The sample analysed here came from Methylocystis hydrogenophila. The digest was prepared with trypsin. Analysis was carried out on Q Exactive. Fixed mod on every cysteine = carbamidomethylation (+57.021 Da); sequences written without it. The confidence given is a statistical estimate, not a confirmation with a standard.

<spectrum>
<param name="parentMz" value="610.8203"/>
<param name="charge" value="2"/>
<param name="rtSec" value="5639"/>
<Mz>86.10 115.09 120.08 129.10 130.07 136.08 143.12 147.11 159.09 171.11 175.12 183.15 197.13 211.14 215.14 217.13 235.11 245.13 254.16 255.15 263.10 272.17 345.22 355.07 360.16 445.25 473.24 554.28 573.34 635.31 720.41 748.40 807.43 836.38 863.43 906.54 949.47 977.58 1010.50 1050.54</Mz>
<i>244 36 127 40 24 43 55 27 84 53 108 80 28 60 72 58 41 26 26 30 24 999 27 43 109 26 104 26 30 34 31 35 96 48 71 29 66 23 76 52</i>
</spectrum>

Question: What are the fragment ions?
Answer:
- 175.12: y1+ +R
- 345.22: y3+ +LG
- 573.34: y5+ +ID
- 720.41: y6+ +F
- 807.43: y7+ +S
- 1050.54: y9+ +GW
- 171.11: b2+ +VA
- 143.12: a2+
- 86.10: Imm-L/I
- 120.08: Imm-F
- 159.09: Imm-W

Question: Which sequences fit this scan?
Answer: VAGWSFIDLGR
P(correct): 90%
Not ruled out: none close

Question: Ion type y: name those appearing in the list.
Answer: y1, y3, y5, y6, y7 and y9.

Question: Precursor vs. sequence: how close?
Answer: We calculate m/z 610.8248, so the error is -7.3 ppm.

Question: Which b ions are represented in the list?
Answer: b2.

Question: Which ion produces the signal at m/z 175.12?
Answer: m/z 175.12 is due to y1+, that is, the last residue (R), charge 1+.